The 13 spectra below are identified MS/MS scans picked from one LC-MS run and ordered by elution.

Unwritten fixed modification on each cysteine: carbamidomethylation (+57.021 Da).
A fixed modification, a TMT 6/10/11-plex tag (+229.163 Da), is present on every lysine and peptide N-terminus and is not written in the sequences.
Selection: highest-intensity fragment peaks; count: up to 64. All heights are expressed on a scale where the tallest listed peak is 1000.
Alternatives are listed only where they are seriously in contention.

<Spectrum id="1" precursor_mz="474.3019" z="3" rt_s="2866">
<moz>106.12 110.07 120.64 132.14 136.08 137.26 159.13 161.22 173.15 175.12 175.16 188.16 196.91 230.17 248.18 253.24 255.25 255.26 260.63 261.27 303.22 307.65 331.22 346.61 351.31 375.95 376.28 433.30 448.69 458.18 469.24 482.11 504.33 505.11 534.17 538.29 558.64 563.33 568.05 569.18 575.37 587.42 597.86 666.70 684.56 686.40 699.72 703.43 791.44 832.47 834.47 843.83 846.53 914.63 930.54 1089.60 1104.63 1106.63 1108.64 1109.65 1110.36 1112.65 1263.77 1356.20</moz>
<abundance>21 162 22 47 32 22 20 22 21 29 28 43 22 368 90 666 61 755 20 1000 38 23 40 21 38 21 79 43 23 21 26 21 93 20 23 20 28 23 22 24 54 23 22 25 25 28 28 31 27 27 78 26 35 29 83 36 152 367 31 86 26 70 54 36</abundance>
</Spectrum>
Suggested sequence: KMQAAGK
Confidence: 90%
Alternatives: none
Marked peaks: {"whole tag": 230.17, "y3": 504.33, "y1": 376.28, "y6": 834.47, "y4": 575.37, "y2": 433.30, "b3": 846.53, "y5": 703.43, "y5-NH3": 686.40, "b1": 587.42}

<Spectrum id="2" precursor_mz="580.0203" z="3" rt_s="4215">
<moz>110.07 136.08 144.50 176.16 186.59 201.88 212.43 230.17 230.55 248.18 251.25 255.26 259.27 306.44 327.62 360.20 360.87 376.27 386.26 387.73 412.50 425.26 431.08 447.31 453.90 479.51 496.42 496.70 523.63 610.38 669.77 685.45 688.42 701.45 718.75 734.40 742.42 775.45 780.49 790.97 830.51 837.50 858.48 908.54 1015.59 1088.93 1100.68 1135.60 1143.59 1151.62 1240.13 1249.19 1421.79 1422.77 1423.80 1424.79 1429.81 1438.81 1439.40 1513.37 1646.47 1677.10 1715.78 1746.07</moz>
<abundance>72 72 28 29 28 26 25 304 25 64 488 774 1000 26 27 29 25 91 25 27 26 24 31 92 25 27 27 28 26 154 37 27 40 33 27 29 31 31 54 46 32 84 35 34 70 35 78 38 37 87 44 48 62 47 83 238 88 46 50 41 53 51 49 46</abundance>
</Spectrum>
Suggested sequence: KNEAGGIYAK
Confidence: 90%
Alternatives: none
Marked peaks: {"whole tag": 230.17, "y3": 610.38, "y2": 447.31, "y1": 376.27, "y9": 1151.62, "y6": 837.50, "imm. Y": 136.08, "b6": 1015.59, "y5": 780.49, "y7": 908.54, "b3": 830.51}

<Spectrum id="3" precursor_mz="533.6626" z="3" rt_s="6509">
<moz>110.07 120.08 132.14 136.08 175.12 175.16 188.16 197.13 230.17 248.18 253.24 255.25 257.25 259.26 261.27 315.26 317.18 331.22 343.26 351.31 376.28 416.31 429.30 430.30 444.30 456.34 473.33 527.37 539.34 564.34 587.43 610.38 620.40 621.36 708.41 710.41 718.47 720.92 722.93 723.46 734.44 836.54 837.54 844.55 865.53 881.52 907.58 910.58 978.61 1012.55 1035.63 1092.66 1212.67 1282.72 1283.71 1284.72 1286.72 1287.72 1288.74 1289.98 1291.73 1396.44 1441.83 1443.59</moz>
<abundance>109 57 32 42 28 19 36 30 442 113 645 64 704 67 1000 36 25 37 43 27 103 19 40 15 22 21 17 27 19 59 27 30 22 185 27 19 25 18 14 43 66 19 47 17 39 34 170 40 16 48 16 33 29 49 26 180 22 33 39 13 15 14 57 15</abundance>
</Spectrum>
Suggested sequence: KMFIGGMK
Confidence: 90%
Alternatives: none
Marked peaks: {"whole tag": 230.17, "y4": 621.36, "y1": 376.28, "y5": 734.44, "y3": 564.34, "imm. F": 120.08, "y7": 1012.55, "a3": 837.54, "b3": 865.53, "y6": 881.52, "b6": 1092.66, "b1": 587.43, "b2": 718.47, "b5": 1035.63, "b4": 978.61}

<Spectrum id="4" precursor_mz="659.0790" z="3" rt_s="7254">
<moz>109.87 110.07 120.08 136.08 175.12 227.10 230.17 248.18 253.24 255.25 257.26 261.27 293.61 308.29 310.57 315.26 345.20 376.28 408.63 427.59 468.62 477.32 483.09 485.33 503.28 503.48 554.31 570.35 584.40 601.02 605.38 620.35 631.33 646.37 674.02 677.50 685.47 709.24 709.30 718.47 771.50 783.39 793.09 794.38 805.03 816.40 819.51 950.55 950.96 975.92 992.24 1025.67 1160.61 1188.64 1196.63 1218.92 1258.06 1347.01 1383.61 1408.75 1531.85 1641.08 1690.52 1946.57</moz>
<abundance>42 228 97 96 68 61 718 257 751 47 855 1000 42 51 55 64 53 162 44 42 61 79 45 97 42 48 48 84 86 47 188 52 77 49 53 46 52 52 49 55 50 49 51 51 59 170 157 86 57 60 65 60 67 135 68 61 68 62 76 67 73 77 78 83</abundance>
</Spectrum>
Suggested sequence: KPEVLMTIQTK
Confidence: 90%
Alternatives: none
Marked peaks: {"whole tag": 230.17, "y3": 605.38, "y1": 376.28, "y5": 819.51, "y6": 950.55, "b6-NH3(2+)": 570.35, "y2": 477.32, "b5": 1025.67, "y4": 718.47, "y9(2+)": 646.37}

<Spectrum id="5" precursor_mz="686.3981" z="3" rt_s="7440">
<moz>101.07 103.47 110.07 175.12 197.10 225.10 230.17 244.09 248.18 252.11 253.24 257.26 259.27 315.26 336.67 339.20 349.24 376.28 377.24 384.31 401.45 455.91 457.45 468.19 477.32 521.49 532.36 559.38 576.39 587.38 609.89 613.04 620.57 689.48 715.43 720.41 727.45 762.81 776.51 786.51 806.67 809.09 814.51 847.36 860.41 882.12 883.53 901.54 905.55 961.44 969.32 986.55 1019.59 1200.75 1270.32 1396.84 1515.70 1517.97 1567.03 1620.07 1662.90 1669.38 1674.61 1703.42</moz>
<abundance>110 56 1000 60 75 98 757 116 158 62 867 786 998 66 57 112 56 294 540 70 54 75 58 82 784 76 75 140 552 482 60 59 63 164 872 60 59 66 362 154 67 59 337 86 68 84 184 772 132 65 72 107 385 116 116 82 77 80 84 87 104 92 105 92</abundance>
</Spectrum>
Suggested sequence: FPIQVSHNESLVTK
Confidence: 99%
Alternatives: none
Marked peaks: {"imm. H": 110.07, "b4": 715.43, "y2": 477.32, "b6": 901.54, "whole tag": 230.17, "y3": 576.39, "b1": 377.24, "b3": 587.38, "y7": 1019.59, "y5": 776.51, "b5": 814.51, "y1": 376.28, "b6-H2O": 883.53, "y4": 689.48, "a5": 786.51, "a3": 559.38, "y6": 905.55, "internal-NE": 244.09, "internal-PIQ": 339.20, "imm. Q": 101.07, "internal-SH": 225.10, "internal-SHNE": 468.19, "internal-SH-CO": 197.10, "internal-HN": 252.11, "a1": 349.24}

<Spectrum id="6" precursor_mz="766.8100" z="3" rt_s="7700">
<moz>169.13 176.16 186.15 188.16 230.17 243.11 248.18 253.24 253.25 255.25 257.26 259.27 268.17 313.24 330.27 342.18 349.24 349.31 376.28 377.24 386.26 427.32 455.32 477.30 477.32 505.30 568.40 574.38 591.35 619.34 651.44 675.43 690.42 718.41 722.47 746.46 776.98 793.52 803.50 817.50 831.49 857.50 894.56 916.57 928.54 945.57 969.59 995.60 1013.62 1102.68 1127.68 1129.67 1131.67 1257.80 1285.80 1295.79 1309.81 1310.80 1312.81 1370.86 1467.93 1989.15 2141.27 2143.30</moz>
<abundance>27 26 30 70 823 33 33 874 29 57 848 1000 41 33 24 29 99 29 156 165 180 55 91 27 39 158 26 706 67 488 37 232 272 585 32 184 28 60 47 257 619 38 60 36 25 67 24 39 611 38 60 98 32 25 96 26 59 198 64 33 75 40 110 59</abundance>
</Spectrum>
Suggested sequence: FQNVLPKPVAATPTK
Confidence: 99%
Alternatives: none
Marked peaks: {"whole tag": 230.17, "y3": 574.38, "b5": 831.49, "y8": 1013.62, "b4": 718.41, "b3": 619.34, "a4": 690.42, "y6": 817.50, "y4": 675.43, "y5": 746.46, "b1": 377.24, "b2": 505.30, "y1": 376.28, "a1": 349.24, "b7": 1285.80, "internal-PK": 455.32, "y10": 1467.93, "a3": 591.35, "internal-PKPVAA": 793.52, "internal-PK-CO": 427.32, "b11-H2O(2+)": 803.50, "internal-PVA": 268.17, "y2": 477.32, "internal-PKPV": 651.44, "y7": 916.57, "internal-QN": 243.11, "internal-PKPVA": 722.47, "internal-QNV": 342.18, "b10(2+)": 776.98, "a2": 477.30, "internal-LPK": 568.40, "b6": 928.54}

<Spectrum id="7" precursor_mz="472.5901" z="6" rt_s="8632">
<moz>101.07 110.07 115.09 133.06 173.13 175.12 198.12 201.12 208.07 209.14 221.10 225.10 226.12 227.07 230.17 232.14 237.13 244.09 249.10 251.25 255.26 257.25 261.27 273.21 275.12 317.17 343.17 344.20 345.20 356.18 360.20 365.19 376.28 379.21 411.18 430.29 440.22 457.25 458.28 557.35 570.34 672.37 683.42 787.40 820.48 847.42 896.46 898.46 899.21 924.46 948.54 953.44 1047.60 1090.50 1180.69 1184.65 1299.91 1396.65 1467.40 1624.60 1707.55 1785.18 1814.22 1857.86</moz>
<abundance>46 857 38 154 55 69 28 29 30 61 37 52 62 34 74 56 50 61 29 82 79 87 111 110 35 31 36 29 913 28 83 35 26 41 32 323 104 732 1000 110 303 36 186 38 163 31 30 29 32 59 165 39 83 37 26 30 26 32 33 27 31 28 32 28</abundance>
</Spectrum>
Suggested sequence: DLVDQSLSHWVHHVQHILPQGR
Confidence: 99%
Alternatives: none
Marked peaks: {"b2": 458.28, "b1": 345.20, "imm. H": 110.07, "y4": 457.25, "a2": 430.29, "y5": 570.34, "y6": 683.42, "y8": 948.54, "y7": 820.48, "b3": 557.35, "y4-NH3": 440.22, "y3": 360.20, "y9": 1047.60, "whole tag": 230.17, "y1": 175.12, "internal-PQ": 226.12, "internal-DQ": 244.09, "internal-VH-CO": 209.14, "y2": 232.14, "internal-SL-CO": 173.13, "internal-SH": 225.10, "internal-VH": 237.13, "imm. Q": 101.07, "internal-QHI": 379.21, "b4": 672.37, "y3-NH3": 343.17, "internal-HVQ": 365.19, "internal-HH": 275.12, "internal-SHW": 411.18, "y10": 1184.65, "internal-SL": 201.12, "internal-PQ-CO": 198.12}

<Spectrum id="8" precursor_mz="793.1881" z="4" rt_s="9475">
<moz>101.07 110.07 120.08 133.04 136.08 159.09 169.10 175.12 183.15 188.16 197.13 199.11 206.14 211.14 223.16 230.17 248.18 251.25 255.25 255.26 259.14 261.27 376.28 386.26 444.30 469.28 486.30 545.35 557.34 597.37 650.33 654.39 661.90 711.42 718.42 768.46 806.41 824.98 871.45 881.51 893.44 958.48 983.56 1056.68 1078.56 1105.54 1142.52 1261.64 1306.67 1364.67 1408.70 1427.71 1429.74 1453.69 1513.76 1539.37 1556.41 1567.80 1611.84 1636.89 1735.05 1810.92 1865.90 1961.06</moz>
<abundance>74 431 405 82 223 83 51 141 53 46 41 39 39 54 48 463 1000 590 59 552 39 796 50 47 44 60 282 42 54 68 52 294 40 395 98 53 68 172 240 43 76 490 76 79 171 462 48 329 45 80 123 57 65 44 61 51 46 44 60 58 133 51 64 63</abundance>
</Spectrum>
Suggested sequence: NIKLEHQNVNLFGVFSCGPAPLTR
Confidence: 99%
Alternatives: none
Marked peaks: {"y9": 958.48, "whole tag": 230.17, "y10": 1105.54, "imm. H": 110.07, "imm. F": 120.08, "y7": 711.42, "y12": 1261.64, "y6": 654.39, "y4": 486.30, "y8": 871.45, "b10(2+)": 824.98, "y1": 175.12, "y13": 1408.70, "b8(2+)": 718.42, "imm. C(cam)": 133.04, "b5": 1056.68, "b13(2+)": 983.56, "imm. Q": 101.07, "b6(2+)": 597.37, "y4-NH3": 469.28, "y5": 557.34, "internal-PL": 211.14, "internal-PL-CO": 183.15, "internal-PA": 169.10, "b11(2+)": 881.51, "y2-NH3": 259.14}

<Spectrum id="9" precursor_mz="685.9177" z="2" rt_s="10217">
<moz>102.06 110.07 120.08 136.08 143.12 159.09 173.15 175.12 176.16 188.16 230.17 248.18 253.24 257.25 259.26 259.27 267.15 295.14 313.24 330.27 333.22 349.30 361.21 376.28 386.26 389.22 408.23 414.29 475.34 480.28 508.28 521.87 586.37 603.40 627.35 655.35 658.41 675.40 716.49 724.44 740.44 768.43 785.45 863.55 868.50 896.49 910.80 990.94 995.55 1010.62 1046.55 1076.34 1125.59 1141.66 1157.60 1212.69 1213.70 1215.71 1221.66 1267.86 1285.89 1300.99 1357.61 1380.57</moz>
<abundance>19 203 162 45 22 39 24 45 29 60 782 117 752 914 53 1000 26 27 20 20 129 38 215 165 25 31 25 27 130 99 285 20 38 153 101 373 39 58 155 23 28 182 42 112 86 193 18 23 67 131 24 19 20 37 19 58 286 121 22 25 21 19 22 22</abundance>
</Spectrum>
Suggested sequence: MFFLQVK
Confidence: 99%
Alternatives: none
Marked peaks: {"whole tag": 230.17, "b3": 655.35, "b2": 508.28, "b1": 361.21, "b5": 896.49, "b4": 768.43, "y1": 376.28, "imm. F": 120.08, "y4": 716.49, "y3": 603.40, "y6": 1010.62, "y2": 475.34, "a1": 333.22, "y5": 863.55, "a3": 627.35, "a2": 480.28, "a5": 868.50, "b6": 995.55, "y3-NH3": 586.37, "internal-FLQ": 389.22, "a4": 740.44, "internal-FFL": 408.23}

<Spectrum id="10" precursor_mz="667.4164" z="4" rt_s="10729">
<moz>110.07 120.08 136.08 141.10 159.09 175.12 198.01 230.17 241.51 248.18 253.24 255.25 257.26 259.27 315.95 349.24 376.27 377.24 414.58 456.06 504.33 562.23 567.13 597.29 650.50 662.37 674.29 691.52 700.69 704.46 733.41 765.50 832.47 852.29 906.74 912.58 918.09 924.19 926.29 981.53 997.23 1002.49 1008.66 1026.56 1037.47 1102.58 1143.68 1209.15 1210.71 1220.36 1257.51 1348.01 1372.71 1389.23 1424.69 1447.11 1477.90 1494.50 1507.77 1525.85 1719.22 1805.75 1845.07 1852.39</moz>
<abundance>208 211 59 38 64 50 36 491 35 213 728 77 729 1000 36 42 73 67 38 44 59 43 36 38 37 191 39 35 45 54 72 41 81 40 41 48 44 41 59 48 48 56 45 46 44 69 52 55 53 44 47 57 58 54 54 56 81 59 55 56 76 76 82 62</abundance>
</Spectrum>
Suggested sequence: FAVDAVKLENLFKQK
Confidence: 90%
Alternatives: none
Marked peaks: {"whole tag": 230.17, "imm. F": 120.08, "b4": 662.37, "y8": 1477.90, "b6": 832.47, "y1": 376.27, "b5": 733.41, "b1": 377.24, "y2": 504.33, "y4": 1008.66, "y9(2+)": 918.09, "a1": 349.24}

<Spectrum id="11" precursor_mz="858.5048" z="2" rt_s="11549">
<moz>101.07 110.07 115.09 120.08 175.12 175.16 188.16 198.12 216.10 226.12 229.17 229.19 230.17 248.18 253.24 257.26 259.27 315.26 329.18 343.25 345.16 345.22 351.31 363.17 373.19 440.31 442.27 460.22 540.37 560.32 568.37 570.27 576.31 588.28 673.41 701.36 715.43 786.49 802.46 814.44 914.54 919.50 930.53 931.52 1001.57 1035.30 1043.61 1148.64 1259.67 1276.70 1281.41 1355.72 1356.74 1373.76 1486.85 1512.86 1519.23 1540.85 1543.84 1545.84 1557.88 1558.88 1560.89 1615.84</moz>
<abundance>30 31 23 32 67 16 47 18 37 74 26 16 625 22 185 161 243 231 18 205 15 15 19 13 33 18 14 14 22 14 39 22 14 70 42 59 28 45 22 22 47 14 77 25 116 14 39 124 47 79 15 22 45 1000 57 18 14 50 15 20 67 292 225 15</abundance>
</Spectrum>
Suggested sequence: LPQFSQILSQVAR
Confidence: 99%
Alternatives: none
Marked peaks: {"y12": 1373.76, "whole tag": 230.17, "a1": 315.26, "b1": 343.25, "y10": 1148.64, "y9": 1001.57, "y11": 1276.70, "b6": 930.53, "internal-PQ": 226.12, "internal-PQFSQ": 588.28, "y1": 175.12, "internal-PQFSQI": 701.36, "y11-NH3": 1259.67, "y8": 914.54, "y12-NH3": 1356.74, "y7": 786.49, "y6": 673.41, "b7": 1043.61, "b3": 568.37, "internal-SQ": 216.10, "internal-PQF": 373.19, "imm. F": 120.08, "imm. Q": 101.07, "b4": 715.43, "a3": 540.37, "y12-H2O": 1355.72, "b5": 802.46, "internal-PQ-CO": 198.12, "internal-SQI": 329.18, "b2": 440.31, "internal-QFS-H2O": 345.16, "y3": 345.22, "y5": 560.32, "internal-PQFS": 460.22, "internal-SQIL": 442.27, "internal-QFS": 363.17}

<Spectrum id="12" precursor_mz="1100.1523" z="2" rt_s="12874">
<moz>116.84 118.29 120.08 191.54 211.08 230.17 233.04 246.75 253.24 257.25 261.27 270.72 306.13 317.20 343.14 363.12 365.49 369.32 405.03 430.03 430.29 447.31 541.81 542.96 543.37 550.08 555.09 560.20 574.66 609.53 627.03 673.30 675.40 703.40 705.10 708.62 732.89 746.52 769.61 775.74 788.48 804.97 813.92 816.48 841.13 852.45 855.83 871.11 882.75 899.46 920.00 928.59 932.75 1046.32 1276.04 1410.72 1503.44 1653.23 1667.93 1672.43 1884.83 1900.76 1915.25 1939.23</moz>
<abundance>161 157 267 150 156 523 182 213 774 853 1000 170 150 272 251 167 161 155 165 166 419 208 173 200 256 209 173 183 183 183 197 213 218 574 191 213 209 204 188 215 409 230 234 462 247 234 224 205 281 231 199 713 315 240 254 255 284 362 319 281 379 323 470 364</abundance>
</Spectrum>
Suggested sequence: SLICLPMNLPGITIAK
Confidence: 90%
Alternatives: none
Marked peaks: {"y7": 928.59, "b4": 703.40, "whole tag": 230.17, "b5": 816.48, "b2": 430.29, "a5": 788.48, "b1": 317.20, "b3": 543.37, "y2": 447.31}

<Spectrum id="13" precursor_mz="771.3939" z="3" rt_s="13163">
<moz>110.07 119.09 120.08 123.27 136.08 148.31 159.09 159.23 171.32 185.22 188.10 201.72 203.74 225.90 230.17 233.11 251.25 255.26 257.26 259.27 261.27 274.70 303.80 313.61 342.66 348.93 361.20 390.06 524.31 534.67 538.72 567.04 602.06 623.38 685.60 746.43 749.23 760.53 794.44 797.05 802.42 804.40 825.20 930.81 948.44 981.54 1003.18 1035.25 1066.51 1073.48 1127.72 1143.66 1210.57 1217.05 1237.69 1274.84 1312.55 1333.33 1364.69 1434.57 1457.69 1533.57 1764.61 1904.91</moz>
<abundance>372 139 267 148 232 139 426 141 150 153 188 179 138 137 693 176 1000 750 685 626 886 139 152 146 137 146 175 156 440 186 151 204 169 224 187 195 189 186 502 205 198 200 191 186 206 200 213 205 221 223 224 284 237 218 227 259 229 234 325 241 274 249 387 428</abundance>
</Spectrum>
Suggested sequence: FFVGNLSWNTDNDVLWR
Confidence: 90%
Alternatives: none
Marked peaks: {"whole tag": 230.17, "b5": 794.44, "b2": 524.31, "imm. W": 159.09, "imm. F": 120.08, "b3": 623.38, "y6": 802.42, "y2": 361.20}

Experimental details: The sample was taken from Mytilus galloprovincialis. Peptides were generated by digestion with trypsin. Analysis was carried out on LTQ Orbitrap Elite.